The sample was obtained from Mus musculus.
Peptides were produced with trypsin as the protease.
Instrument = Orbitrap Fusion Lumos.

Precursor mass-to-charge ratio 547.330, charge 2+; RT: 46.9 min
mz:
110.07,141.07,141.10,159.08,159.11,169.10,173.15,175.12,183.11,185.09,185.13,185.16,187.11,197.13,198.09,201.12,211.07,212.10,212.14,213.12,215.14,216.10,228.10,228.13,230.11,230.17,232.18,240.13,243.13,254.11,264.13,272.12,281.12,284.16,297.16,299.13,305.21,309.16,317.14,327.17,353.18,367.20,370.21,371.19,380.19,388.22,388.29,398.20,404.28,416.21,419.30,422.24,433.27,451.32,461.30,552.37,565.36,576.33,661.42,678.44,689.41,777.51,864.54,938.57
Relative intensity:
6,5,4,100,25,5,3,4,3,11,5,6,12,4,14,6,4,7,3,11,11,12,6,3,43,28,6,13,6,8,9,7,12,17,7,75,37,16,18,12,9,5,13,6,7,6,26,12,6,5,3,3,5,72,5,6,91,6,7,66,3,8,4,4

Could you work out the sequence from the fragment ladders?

Precursor at m/z 547.330 and 2+, hence neutral mass 1092.645 Da.

The y series is read from the C-terminus and starts from water plus a proton (19.018):
y1 451.32: +432.30 = K(+304.21)
y2 565.36: +114.04 = N
y3 678.44: +113.08 = L/I
y4 777.51: +99.07 = V
y5 864.54: +87.03 = S
End of the y ladder to MH+: 229.11 = tentatively Q + T, order unknown

Starting from a proton (1.007), the b series reads from the N-terminus:
b2 159.08: +158.07 = tentatively A + S, or G + T, order unknown
b3 230.11: +71.03 = A
b4 317.14: +87.03 = S
b5 416.21: +99.07 = V
What remains between the final b ion and the whole peptide (MH+, less water)? 659.43 = residues left unassigned

These steps get as far as <gap 158.07>ASVLNK(+304.21), leaving the gaps open. L stands for leucine or isoleucine, which have the same mass.

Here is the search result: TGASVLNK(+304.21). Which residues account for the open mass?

TG accounts for the 158.07 gap (calc. 158.069).
The peptide's calculated mass is 1092.646 Da.

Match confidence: 99%
Peaks accounted for: 141.07 b(2)-H2O; 159.08 b(2); 159.11 int(SV-CO); 169.10 int(SV-H2O); 187.11 int(SV); 198.09 int(GAS-H2O); 212.10 b(3)-H2O; 216.10 int(GAS); 228.13 int(LN); 230.11 b(3); 299.13 b(4)-H2O; 305.21 intact tag; 317.14 b(4); 388.22 a(5); 398.20 b(5)-H2O; 416.21 b(5); 451.32 y(1); 565.36 y(2); 661.42 y(3)-NH3; 678.44 y(3); 777.51 y(4); 864.54 y(5)